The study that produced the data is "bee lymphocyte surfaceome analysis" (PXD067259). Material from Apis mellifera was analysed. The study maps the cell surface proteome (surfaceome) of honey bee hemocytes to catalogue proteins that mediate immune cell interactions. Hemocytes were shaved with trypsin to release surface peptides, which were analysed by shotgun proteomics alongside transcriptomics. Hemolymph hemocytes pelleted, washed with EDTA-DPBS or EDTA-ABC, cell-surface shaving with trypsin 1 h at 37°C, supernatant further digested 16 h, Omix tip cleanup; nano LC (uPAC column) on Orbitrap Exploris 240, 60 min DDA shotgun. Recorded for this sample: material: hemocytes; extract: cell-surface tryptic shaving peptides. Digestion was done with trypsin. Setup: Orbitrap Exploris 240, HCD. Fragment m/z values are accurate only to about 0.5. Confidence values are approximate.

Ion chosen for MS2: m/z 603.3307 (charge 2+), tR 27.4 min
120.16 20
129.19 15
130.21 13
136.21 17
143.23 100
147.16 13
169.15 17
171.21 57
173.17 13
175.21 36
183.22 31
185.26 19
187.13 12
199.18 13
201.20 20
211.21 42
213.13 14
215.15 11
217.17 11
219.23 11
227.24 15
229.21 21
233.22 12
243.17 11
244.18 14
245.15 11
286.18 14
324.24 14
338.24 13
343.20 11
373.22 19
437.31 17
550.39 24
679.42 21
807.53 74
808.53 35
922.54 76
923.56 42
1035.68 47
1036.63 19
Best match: AVIDGAEIVYR [99%]
PTMs: none
Explained intensity: 58%
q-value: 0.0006
Species: Apis mellifera
Measured neutral mass: 1204.647 Da
Peptide ends: one end was not made by the enzyme
Stretches of unproven order: A1-V2, G5-A6
Labelled peaks:
mz,ion
175.21,y1
338.24,y2
437.31,y3
550.39,y4
679.42,y5
807.53,y7
922.54,y8
1035.68,y9
171.21,b2
143.23,a2
136.21,imm Y
808.53,y7 M+1
923.56,y8 M+1
1036.63,y9 M+1